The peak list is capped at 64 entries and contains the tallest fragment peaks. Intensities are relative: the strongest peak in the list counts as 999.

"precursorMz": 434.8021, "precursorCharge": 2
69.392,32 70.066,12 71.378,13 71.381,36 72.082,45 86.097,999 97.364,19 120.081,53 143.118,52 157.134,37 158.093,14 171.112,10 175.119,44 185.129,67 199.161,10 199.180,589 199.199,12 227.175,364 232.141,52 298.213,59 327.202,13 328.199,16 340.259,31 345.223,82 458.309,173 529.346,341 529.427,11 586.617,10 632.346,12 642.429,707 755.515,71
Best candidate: LLLALLGR
Probability: 99%
Modifications: none | Elemental formula: C41H77N11O9 | Mass error: -1.1 ppm | Share of listed intensity explained: 93% | Cleavages seen: 7 of 7 | Protein's organism: Paracoccus denitrificans | Stretches of unproven order: none
Interpreted peaks: 86.097 immonium L/I; 143.118 internal LG-CO; 157.134 internal LA-CO; 158.093 y1-NH3; 171.112 internal LG; 175.119 y1; 185.129 internal LA; 199.180 a2; 227.175 b2; 232.141 y2; 298.213 internal LLA; 328.199 y3-NH3; 340.259 b3; 345.223 y3; 458.309 y4; 529.346 y5; 642.429 y6; 755.515 y7

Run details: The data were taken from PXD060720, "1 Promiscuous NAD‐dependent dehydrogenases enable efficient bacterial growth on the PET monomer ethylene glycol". The biological material was derived from Paracoccus denitrificans SD1. Sample details: material: cells. The digest was prepared with trypsin. MS2 spectra: HCD, acquired on Orbitrap Exploris 480.